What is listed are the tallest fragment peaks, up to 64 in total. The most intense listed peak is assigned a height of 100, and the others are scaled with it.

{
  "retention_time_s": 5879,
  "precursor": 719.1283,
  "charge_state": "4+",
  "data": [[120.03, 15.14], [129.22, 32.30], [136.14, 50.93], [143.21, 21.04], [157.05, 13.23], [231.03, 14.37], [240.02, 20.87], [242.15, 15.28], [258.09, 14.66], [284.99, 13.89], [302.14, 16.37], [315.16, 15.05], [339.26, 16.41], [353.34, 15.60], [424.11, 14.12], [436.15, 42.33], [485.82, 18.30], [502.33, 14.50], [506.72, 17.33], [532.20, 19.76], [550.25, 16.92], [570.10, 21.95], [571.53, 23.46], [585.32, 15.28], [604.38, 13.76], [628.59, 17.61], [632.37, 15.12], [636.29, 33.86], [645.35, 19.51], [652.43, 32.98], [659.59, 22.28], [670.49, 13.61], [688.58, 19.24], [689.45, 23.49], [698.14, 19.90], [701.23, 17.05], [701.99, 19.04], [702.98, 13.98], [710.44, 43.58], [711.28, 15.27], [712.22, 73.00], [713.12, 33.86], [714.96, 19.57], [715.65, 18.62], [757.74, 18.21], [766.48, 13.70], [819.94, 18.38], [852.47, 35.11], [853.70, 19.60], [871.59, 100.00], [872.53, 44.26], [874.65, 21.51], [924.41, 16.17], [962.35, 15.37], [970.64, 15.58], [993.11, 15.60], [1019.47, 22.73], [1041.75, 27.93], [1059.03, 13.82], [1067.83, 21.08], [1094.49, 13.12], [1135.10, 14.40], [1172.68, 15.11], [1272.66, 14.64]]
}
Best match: GVTVNVVAPGYIATEMVMAVPEDIRNK - near certain
Modified residues: none
Formula: C126H209N33O39S2
Share of listed intensity explained: 45%
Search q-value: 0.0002
Residues the ladder does not order: G1-V2, V4-A8, G10-I12, A13-T14, P21-E22, D23-K27
Identified fragments:
m/z 871.59: y(7)
m/z 712.22: y(19)^3
m/z 136.14: imm(Y)
m/z 872.53: y(7) isotope
m/z 852.47: y(15)^2
m/z 636.29: y(11)^2
m/z 652.43: b(7)-NH3
m/z 129.22: a(2) or y(1)-H2O
m/z 1041.75: y(9)
m/z 1019.47: y(18)^2
m/z 1067.83: y(19)^2
m/z 714.96: p-H2O^4
m/z 645.35: y(5)
m/z 701.99: y(12)^2
m/z 485.82: y(8)^2
m/z 339.26: b(4)-H2O
m/z 993.11: b(20)-H2O^2
m/z 970.64: y(8)
m/z 1172.68: y(10)
m/z 258.09: b(3)
m/z 766.48: y(13)^2
m/z 157.05: b(2)

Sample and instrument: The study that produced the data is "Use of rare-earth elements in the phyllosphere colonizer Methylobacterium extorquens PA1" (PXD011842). The sample was prepared from Methylorubrum extorquens PA1. Conditions of this sample: strain: PA1; material: bacterial cells; setting: in planta (Arabidopsis thaliana phyllosphere). The proteins had been digested by trypsin. Recorded with HCD fragmentation (instrument: Orbitrap Fusion). MS2 resolution: low (0.5 m/z tolerance).